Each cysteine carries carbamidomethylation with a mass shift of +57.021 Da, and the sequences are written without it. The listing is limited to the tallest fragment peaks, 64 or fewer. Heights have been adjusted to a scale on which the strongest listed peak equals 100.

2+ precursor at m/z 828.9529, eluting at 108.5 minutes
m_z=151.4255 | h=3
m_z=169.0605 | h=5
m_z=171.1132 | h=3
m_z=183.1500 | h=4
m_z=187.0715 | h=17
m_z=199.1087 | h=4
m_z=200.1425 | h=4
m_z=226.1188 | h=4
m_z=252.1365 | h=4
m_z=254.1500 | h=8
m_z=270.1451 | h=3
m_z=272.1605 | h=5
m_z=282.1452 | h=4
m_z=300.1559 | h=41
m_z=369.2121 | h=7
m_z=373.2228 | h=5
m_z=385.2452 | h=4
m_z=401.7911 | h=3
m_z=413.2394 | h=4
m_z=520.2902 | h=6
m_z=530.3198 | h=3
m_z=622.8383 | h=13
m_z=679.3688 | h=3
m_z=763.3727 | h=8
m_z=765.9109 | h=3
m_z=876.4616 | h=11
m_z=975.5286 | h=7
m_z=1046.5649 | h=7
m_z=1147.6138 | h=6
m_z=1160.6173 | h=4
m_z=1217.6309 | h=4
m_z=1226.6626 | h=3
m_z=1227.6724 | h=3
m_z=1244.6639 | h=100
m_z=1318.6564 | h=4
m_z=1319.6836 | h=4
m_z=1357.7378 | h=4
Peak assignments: 373.2228 y3, 520.2902 y4, 763.3727 y6, 876.4616 y7, 975.5286 y8, 1046.5649 y9, 1147.6138 y10, 1244.6639 y11, 622.8383 y11^2, 1357.7378 y12, 679.3688 y12^2, 187.0715 b2, 300.1559 b3, 413.2394 b4, 1226.6626 y11-18, 169.0605 b2-18, 282.1452 b3-18, 272.1605 a3, 385.2452 a4, 171.1132 int GI, 199.1087 int PT, 252.1365 int PTA-18, 270.1451 int PTA, 369.2121 int PTAV, 1227.6724 y11-18 isotope
Proposed peptide: EGIIPTAVLNEFPTR [very high, 99%]
Modifications: none
Calculated mass: 1655.8883 Da
Error: +1.8 ppm
Share of listed intensity explained: 85%
Backbone bonds with an ion: 10 of 14
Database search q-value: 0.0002
From protein: Programmed cell death protein 4 (RvY_07243-1, A0A1D1V417)
Protein positions: 451-465
Measured neutral mass: 1655.891 Da
Residues whose order the peaks leave open: E1-G2, N10-E11, P13-R15

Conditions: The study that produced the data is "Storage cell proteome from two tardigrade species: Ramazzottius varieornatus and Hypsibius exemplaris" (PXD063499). Organisms in this study: Ramazzottius varieornatus and Hypsibius exemplaris. Conditions of this sample: material: storage cells; treatment: starved 48 h. Cleaved with trypsin. Instrument: Orbitrap Exploris 480; fragmentation: HCD.